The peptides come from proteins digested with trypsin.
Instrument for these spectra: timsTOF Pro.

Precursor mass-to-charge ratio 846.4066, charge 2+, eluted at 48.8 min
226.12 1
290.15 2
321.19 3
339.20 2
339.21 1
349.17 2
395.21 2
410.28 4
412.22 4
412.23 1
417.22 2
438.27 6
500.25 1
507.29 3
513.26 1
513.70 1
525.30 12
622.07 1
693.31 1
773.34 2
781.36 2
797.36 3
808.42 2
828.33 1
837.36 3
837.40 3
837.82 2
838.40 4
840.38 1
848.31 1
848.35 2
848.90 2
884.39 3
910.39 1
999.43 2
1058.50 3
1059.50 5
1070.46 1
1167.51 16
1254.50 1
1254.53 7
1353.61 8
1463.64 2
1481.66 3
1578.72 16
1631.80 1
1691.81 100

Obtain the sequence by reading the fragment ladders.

The precursor appears at m/z 846.4066 with charge 2+; its neutral mass is 1690.799 Da.

Stepping through the y ions from the C-terminus, beginning from water plus a proton (19.018):
y2 349.17: +330.15 = perhaps C(+71.04) + R (order unknown)
y(n) 797.36: +448.19 = an unread stretch
y(n) 884.39: +87.03 = S
y(n) 999.43: +115.04 = D
y(n) 1070.46: +71.03 = A
y(n) 1167.51: +97.05 = P
y(n) 1254.53: +87.02 = S
y(n) 1353.61: +99.08 = V
y(n) 1481.66: +128.05 = Q
y(n) 1578.72: +97.06 = P
Gap from the last y ion to MH+: 113.09 = L/I

b fragments, read from the N-terminus, starting with one proton (1.007):
b(n) 339.20: +338.19 = an unread stretch
b(n) 438.27: +99.07 = V
b(n) 525.30: +87.03 = S
b(n) 808.42: +283.12 = perhaps P + W (order unknown)

Combined: LPQVSPADS<448.19><330.15>. These steps give only the mass of each gap. L = Leu or Ile.

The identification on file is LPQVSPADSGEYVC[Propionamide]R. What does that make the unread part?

GEYV weighs 448.196, for the gap of 448.19.
C[Propionamide]R weighs 330.147, for the gap of 330.15.
Whole peptide: calculated 1690.798 Da, measured 1690.799.

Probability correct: 0.99
Peak assignments:
b3-18: 321.19
b3: 339.20
y2: 349.17
a4: 410.28
int(PQVS): 412.22
b4: 438.27
b5-18: 507.29
b5: 525.30
y14-17^2+: 781.36
y6: 797.36
b8: 808.42
precursor-18^2+: 837.40
y7: 884.39
y8: 999.43
y9: 1070.46
y10: 1167.51
y11: 1254.53
y12: 1353.61
y13-18: 1463.64
y13: 1481.66
y14: 1578.72
precursor: 1691.81